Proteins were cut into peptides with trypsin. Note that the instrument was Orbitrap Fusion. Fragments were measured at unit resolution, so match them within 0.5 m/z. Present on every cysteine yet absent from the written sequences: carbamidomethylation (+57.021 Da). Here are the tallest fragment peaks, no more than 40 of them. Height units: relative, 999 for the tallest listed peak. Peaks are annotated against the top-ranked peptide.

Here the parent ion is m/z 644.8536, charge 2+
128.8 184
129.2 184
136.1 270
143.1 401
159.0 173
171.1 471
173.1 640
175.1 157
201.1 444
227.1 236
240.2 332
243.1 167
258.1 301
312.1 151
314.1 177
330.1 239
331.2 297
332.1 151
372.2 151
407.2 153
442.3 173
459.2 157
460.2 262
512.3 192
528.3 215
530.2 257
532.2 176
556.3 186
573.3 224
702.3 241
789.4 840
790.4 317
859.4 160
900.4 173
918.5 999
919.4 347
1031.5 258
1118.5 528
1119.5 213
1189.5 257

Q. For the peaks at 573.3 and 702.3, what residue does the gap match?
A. Subtraction gives 129.0, which matches the residue mass of glutamate (E) (129.0).

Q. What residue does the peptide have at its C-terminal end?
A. K = lysine.

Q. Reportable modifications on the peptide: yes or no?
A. No reportable modification.

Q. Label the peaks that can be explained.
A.
y3 +ALK 331.2
y4 +E 460.2
y5 +I 573.3
y6 +E 702.3
y7 +S 789.4
y8 +E 918.5
y9 +L 1031.5
y10 +S 1118.5
y11 +A 1189.5
b2 +VA 171.1
b3 +S 258.1
y2-NH3 243.1
y3-NH3 314.1
y4-H2O 442.3
y5-NH3 556.3
y8-H2O 900.4
b3-H2O 240.2
a2 143.1
y7 isotope 790.4
y8 isotope 919.4
y10 isotope 1119.5

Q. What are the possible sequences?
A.
1. VASLESEIEALK	confident, 99%

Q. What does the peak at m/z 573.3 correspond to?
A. The ion y5 gives the peak at m/z 573.3; it corresponds to the last 5 residues (IEALK), charge 1+.